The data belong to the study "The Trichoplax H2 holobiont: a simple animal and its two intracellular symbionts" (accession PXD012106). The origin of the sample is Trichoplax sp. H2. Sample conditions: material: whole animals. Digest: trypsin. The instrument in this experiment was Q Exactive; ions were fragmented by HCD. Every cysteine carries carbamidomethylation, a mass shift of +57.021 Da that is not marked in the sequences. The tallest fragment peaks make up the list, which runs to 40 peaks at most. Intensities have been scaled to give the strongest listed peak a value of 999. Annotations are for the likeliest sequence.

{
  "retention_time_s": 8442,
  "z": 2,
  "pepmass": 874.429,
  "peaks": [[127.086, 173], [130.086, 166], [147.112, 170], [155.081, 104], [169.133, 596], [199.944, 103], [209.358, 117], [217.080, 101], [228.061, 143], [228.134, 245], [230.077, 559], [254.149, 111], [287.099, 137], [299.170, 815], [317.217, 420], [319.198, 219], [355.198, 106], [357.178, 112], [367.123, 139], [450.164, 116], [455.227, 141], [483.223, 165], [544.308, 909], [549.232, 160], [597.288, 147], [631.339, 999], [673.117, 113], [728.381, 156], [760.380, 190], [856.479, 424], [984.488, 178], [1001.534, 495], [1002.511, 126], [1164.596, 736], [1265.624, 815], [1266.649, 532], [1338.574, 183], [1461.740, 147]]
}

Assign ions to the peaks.
147.112 y(1) +K | 319.198 y(3) +TA | 544.308 y(5) +PQ | 631.339 y(6) +S | 760.380 y(7) +E | 1001.534 y(9) +QL | 1164.596 y(10) +Y | 1265.624 y(11) +T | 1461.740 y(13) +PV | 230.077 b(2) +ND | 287.099 b(3) +G | 483.223 b(5) +PV | 130.086 y(1)-NH3 | 984.488 y(9)-NH3 | 367.123 b(4)-NH3 | 455.227 a(5) | 127.086 internal GP-CO | 155.081 internal GP | 217.080 internal ES | 254.149 internal GPV | 355.198 internal GPVT

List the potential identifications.
NDGPVTYQLESPQTAK
Conf.: 99%

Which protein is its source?
D-aminoacyl-tRNA deacylase (TRIADDRAFT_19862, B3RKW5, Trichoplax adhaerens), residues 136 to 151.

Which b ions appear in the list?
b2, b3 and b5.

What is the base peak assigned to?
That peak, m/z 631.339, is y(6): the last 6 residues (SPQTAK), charge 1+.

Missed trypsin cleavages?
None were missed.